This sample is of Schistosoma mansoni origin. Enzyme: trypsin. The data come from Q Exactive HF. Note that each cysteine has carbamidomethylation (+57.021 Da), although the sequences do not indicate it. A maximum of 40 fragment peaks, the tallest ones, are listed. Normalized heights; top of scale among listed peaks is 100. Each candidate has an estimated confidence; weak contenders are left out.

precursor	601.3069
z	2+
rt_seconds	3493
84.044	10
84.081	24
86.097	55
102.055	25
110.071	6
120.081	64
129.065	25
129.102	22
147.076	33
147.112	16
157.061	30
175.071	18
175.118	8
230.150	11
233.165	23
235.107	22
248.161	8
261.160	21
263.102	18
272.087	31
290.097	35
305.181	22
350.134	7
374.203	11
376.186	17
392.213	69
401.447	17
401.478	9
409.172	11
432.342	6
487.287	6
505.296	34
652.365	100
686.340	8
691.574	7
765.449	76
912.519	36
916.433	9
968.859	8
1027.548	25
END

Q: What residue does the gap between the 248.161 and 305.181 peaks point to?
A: Here the gap is 57.020, a match for glycine (G) with its residue mass of 57.021.

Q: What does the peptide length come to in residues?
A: 11 amino acid residues.

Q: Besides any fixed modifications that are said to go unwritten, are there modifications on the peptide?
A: None to report.

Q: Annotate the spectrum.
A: 652.365: y6, 765.449: y7, 392.213: y4, 120.081: immonium F, 86.097: immonium L/I, 912.519: y8, 290.097: b3, 505.296: y5, 147.076: a2, 272.087: b3-H2O, 157.061: b2-H2O, 1027.548: y9, 84.081: immonium K-NH3, 233.165: internal FL-CO, 305.181: y3, 129.102: y1-H2O, 235.107: internal DF-CO, 261.160: internal FL, 175.071: b2, 263.102: internal DF, 376.186: internal DFL, 147.112: y1, 230.150: y2-H2O, 374.203: y4-H2O, 248.161: y2, 350.134: internal SDF, 487.287: y5-H2O

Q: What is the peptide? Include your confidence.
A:
  SSDFLFISGTK | 99%

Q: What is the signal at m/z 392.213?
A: What appears at m/z 392.213 is y4, namely the last 4 residues (SGTK), charge 1+.

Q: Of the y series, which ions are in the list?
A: y1, y2, y3, y4, y5, y6, y7, y8 and y9.

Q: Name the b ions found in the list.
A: b2 and b3.

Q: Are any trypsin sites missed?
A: Zero.